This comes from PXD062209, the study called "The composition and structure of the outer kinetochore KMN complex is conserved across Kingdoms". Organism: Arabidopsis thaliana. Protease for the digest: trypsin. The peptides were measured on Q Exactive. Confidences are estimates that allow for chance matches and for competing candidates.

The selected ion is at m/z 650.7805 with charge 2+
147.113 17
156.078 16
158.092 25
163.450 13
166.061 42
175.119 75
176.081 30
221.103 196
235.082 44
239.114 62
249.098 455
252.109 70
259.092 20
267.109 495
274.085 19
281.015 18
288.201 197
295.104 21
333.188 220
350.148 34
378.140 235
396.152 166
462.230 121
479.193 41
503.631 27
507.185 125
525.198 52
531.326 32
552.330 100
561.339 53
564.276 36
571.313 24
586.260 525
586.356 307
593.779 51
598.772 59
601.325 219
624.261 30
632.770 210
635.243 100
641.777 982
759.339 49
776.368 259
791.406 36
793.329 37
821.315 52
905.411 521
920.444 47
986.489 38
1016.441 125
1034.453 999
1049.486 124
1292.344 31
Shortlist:
  EHEEQWEGTR	0.99
Formula: C54H77N17O21 | Mass error: -1.2 ppm | Backbone bonds with an ion: 7 of 9 | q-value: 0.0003 | Source protein: Chaperone DnaJ-domain superfamily protein (At5g22080, Q9C580) | Position in protein: 193-202 | Taxon: Arabidopsis thaliana | Residues the ladder does not order: Q5-W6, G8-T9
Fragment assignments: 175.119 -> y_1 | 333.188 -> y_3 | 462.230 -> y_4 | 776.368 -> y_6 | 905.411 -> y_7 | 1034.453 -> y_8 | 586.260 -> y_9 2+ | 267.109 -> b_2 | 396.152 -> b_3 | 525.198 -> b_4 | 158.092 -> y_1-NH3 | 759.339 -> y_6-NH3 | 1016.441 -> y_8-H2O | 249.098 -> b_2-H2O | 378.140 -> b_3-H2O | 507.185 -> b_4-H2O | 635.243 -> b_5-H2O | 821.315 -> b_6-H2O | 239.114 -> a_2 | 641.777 -> p-H2O 2+ | 259.092 -> int EE